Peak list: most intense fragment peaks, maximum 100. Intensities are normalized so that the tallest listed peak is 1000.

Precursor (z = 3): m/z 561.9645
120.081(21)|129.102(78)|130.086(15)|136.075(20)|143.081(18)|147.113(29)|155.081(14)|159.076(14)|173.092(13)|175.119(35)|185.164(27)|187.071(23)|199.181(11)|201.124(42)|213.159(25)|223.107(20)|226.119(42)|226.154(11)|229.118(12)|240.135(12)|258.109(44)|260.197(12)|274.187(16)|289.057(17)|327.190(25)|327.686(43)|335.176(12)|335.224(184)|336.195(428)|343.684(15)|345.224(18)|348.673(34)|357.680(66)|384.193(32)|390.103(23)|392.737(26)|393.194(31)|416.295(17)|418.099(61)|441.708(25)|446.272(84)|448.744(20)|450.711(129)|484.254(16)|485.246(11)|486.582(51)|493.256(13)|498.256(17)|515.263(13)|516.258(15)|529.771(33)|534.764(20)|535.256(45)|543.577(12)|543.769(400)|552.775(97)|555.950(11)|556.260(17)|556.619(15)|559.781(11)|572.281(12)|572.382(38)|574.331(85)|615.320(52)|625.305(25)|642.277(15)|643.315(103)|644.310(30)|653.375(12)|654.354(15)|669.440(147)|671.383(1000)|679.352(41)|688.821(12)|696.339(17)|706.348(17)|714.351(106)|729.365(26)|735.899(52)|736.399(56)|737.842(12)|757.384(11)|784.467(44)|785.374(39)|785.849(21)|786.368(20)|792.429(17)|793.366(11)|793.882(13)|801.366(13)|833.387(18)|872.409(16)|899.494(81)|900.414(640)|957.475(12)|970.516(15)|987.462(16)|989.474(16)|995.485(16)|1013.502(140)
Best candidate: ERQTGAAADIPQTAVR
Est. probability: 0.99
Not ruled out: none close
Theoretical neutral mass: 1682.8700 Da; Share of listed intensity explained: 63%; Bond coverage: 11 of 15
Interpreted peaks: y1 175.119, y2 274.187, y3 345.224, y4 446.272, y5 574.331, y6 671.383, y6++ 336.195, y7 784.467, y7++ 392.737, y8 899.494, b5 572.281, b6 643.315, b7 714.351, b7++ 357.680, b8++ 393.194, b9 900.414, b9++ 450.711, b10 1013.502, y6-H2O 653.375, y6-NH3 654.354, y6-H2O++ 327.190, y6-NH3++ 327.686, b6-H2O 625.305, b7-H2O 696.339, b7-H2O++ 348.673, b8-H2O++ 384.193, b9-H2O++ 441.708, b10-H2O 995.485, a6 615.320, int(AA) 143.081, int(TA-H2O) 155.081, int(TG) 159.076, int(TA) 173.092, int(AD) 187.071, int(DI-CO) 201.124, int(PQ) 226.119, int(DI) 229.118, int(AAD) 258.109

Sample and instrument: The sample: run type: standard. Precursor fragmentation: HCD. Material: synthetic peptides.